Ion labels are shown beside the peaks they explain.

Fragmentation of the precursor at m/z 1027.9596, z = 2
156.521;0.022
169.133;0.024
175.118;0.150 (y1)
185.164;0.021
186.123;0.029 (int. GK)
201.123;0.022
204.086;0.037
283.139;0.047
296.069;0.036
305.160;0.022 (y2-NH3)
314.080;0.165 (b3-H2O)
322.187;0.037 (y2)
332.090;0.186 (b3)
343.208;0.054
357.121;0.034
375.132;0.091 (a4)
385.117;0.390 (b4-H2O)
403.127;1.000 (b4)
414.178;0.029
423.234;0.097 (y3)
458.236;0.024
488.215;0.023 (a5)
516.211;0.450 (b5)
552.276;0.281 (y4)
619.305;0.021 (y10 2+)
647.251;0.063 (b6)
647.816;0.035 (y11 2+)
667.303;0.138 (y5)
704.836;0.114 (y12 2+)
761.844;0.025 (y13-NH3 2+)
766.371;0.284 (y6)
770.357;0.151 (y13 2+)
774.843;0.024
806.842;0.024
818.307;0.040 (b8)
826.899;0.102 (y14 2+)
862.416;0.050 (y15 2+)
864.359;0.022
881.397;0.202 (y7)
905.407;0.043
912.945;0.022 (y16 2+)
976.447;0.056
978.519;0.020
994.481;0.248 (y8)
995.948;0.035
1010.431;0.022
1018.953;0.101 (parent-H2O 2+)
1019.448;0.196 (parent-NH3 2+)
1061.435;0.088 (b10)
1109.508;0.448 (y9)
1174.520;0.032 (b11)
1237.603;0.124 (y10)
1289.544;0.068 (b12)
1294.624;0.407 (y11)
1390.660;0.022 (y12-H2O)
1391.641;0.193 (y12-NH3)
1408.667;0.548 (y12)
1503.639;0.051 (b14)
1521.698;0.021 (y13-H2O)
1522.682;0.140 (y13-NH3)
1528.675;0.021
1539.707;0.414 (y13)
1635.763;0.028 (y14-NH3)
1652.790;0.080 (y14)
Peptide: C[Pyro-carbamidomethyl]STALMNGKDLDVDETFR [65%]
Neutral mass: 2053.905 Da

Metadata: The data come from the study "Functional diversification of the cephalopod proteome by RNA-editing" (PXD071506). The study's record names Homo sapiens and Doryteuthis pealeii. Protease used: trypsin. Data were collected with HCD fragmentation on Orbitrap Exploris 480.